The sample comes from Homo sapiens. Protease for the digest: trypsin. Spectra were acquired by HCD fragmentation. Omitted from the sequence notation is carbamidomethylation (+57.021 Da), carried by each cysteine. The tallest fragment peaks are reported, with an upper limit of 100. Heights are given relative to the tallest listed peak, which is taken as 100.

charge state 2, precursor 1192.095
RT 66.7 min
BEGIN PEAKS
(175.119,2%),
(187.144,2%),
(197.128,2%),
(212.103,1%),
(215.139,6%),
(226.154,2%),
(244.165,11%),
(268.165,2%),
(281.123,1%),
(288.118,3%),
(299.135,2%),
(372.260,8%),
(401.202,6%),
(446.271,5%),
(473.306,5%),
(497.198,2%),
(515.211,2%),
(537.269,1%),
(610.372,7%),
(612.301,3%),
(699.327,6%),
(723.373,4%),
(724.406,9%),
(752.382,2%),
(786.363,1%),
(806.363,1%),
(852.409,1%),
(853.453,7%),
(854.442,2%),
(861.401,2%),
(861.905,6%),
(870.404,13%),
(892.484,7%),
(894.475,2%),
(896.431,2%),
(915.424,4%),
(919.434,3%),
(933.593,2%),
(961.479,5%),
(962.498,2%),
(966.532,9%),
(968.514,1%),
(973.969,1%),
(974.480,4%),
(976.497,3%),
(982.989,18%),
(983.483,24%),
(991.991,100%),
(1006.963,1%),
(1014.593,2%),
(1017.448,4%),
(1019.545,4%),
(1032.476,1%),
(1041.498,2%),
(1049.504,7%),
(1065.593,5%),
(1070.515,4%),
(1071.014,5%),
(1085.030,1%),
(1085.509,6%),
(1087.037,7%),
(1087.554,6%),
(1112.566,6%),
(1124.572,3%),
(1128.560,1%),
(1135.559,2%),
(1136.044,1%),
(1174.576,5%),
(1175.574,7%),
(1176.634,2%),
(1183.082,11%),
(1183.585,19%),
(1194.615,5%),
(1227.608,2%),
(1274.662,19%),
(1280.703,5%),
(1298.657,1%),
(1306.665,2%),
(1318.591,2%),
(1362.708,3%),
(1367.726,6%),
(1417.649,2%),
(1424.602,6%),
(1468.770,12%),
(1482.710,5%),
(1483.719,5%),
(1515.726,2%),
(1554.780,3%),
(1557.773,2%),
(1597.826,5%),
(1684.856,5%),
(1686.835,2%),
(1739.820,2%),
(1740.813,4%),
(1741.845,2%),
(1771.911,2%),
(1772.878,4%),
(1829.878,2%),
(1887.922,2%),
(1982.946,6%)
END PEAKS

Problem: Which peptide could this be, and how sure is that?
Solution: LTADPGGSSETSSQVLENHTKPK (firm, 99%)

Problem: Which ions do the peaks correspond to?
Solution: 244.165 is y(2), 372.260 is y(3), 473.306 is y(4), 610.372 is y(5), 724.406 is y(6), 853.453 is y(7), 966.532 is y(8), 1065.593 is y(9), 1280.703 is y(11), 1367.726 is y(12), 1468.770 is y(13), 1597.826 is y(14), 1684.856 is y(15), 1771.911 is y(16), 1982.946 is y(19), 991.991 is y(19)++, 1049.504 is y(20)++, 1085.030 is y(21)++, 1135.559 is y(22)++, 215.139 is b(2), 401.202 is b(4), 612.301 is b(7), 699.327 is b(8), 786.363 is b(9), 1318.591 is b(14), 1417.649 is b(15), 1070.515 is b(21)++, 226.154 is y(2)-H2O, 1176.634 is y(10)-NH3, 982.989 is y(19)-H2O++, 983.483 is y(19)-NH3++, 197.128 is b(2)-H2O, 268.165 is b(3)-H2O, 537.269 is b(6)-H2O, 187.144 is a(2), 1183.082 is p-H2O++, 1183.585 is p-NH3++, 212.103 is int. PGG, 288.118 is int. TAD, 299.135 is int. PGGS, 515.211 is int. PGGSSE, 1071.014 is b(21)++ isotope